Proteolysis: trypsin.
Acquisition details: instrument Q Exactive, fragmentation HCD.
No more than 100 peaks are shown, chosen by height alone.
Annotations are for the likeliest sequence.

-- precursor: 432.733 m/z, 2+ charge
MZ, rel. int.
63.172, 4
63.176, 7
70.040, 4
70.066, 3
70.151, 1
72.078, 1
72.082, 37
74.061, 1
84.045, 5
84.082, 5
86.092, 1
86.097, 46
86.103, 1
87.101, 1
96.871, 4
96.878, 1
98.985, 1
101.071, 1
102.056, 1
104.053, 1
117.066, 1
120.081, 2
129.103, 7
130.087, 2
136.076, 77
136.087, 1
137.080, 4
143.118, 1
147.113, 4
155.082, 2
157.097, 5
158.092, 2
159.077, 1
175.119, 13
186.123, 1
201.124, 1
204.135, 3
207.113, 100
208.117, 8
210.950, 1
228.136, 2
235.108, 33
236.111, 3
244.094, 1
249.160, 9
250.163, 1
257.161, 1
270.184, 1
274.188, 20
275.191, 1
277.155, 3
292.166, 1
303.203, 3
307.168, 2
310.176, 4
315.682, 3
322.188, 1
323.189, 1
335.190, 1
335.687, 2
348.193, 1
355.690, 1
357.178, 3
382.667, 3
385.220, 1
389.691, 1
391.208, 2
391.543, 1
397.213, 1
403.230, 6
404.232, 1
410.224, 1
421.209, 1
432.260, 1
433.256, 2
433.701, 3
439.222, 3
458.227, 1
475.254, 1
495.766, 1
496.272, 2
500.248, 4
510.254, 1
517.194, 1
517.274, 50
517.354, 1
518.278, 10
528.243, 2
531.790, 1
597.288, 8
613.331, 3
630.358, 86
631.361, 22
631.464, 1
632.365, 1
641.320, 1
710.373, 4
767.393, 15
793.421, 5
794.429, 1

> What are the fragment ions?
207.113,a2+
630.358,y5+
136.076,imm. Y
517.274,y4+
86.097,imm. L/I
72.082,imm. V
235.108,b2+
631.361,y5+ 13C
274.188,y2+
175.119,y1+
518.278,y4+ 13C
249.160,YL-CO internal
208.117,a2+ 13C
403.230,y3+
793.421,y6+
84.045,imm. E-H2O
137.080,imm. Y 13C
500.248,y4-NH3+
613.331,y5-NH3+
315.682,y5++
277.155,YL internal
236.111,b2+ 13C
357.178,LNE internal
307.168,y5-NH3++
228.136,LN internal
158.092,y1-NH3+
348.193,b3+
102.056,imm. E
257.161,y2-NH3+
794.429,y6+ 13C
632.365,y5+ 13C2
275.191,y2+ 13C
404.232,y3+ 13C
87.101,imm. L/I 13C
250.163,YL-CO internal 13C
244.094,NE internal
385.220,y3-H2O+
397.213,y6++

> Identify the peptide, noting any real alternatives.
AYLNEVR (confident, 99%)

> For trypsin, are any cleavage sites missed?
No site was missed.

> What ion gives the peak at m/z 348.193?
m/z 348.193 corresponds to b3+, i.e. the first 3 residues (AYL), charge 1+.

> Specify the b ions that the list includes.
b2 and b3.